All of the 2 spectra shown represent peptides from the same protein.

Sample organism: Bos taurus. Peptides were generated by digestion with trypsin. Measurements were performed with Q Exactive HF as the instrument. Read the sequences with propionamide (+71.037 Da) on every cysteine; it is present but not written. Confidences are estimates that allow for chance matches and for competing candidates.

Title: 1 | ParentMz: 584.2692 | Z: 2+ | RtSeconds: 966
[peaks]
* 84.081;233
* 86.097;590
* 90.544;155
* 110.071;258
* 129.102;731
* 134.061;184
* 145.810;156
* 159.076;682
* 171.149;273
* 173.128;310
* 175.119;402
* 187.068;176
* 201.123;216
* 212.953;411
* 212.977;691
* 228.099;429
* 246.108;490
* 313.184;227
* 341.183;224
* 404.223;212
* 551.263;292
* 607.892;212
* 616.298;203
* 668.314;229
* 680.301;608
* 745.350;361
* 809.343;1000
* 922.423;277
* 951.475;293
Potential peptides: {"TGSLEEM(ox)TQR": "near certain, 99%"}
Ions assigned: 86.097: imm(L/I), 159.076: b2+, 173.128: int SL-CO, 175.119: y1+, 201.123: int SL, 228.099: b3-H2O+, 246.108: b3+, 341.183: b4-H2O+, 404.223: y3+, 551.263: y4+, 680.301: y5+, 745.350: y6-CH4SO+, 809.343: y6+, 922.423: y7+

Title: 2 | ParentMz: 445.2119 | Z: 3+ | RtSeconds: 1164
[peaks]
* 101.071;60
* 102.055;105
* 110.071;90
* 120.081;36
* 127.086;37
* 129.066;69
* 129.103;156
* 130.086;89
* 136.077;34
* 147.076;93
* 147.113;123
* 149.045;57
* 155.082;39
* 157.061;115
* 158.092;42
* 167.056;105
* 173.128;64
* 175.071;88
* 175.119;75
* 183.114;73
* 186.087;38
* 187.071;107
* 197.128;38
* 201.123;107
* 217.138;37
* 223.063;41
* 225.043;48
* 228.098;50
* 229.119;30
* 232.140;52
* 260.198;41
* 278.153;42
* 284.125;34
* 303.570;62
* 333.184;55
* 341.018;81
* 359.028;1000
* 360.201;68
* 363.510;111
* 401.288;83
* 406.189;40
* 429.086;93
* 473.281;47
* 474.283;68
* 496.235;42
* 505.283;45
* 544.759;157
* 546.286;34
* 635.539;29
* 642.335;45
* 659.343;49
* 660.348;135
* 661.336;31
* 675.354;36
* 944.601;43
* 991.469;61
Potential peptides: {"SSAPGEYHQVMK": "near certain, 99%"}
Ions assigned: 101.071: imm(Q), 102.055: imm(E), 110.071: imm(H), 129.103: y1-H2O+, 130.086: y1-NH3+, 136.077: imm(Y), 147.076: a2+, 147.113: y1+, 157.061: b2-H2O+, 175.071: b2+, 228.098: b3-H2O+, 278.153: y2+, 284.125: int PGE, 360.201: y3-NH3+, 363.510: y9+++, 496.235: y8++, 505.283: y4+, 544.759: y9++, 642.335: y5+, 991.469: y8+

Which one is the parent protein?
Microtubule actin crosslinking factor 1 (MACF1, A0AAA9T0L5).